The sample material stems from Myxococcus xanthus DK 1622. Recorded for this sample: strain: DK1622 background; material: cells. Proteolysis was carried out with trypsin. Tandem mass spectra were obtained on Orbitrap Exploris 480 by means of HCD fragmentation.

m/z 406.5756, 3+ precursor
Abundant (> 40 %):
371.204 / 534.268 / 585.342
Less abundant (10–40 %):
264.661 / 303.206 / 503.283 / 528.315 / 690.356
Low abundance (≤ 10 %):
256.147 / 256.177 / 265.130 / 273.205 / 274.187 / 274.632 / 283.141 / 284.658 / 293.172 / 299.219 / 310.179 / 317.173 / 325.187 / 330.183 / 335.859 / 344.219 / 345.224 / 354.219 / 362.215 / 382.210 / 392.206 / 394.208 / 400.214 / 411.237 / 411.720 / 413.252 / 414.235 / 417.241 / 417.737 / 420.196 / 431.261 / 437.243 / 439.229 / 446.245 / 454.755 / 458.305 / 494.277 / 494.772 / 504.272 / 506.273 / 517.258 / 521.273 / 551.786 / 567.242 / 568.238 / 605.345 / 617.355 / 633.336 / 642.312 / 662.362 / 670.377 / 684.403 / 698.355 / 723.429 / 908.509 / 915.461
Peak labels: 274.187 [y2], 335.859 [y9^3+], 345.224 [y3], 362.215 [y6^2+], 417.737 [y7-NH3^2+], 437.243 [b8^2+], 446.245 [y8-NH3^2+], 454.755 [y8^2+], 458.305 [y4], 494.772 [y9-NH3^2+], 503.283 [y9^2+], 723.429 [y6], 908.509 [y8]
Sequence: IVPGQHQLAVR
Match confidence: 0.90
Could also be: none
Theoretical neutral mass: 1216.7040 Da | Precursor error: +0.8 ppm | Matched intensity: 13% | Bond coverage: 6 of 10 | Organism: Myxococcus xanthus
Further peaks fit a co-eluting peptide: RVDYVGPQVGK/3 at m/z 406.56, with 256.177 [b2], 371.204 [b3], 431.261 [y4], 528.315 [y5], 534.268 [b4], 633.336 [b5], 684.403 [y7], 690.356 [b6]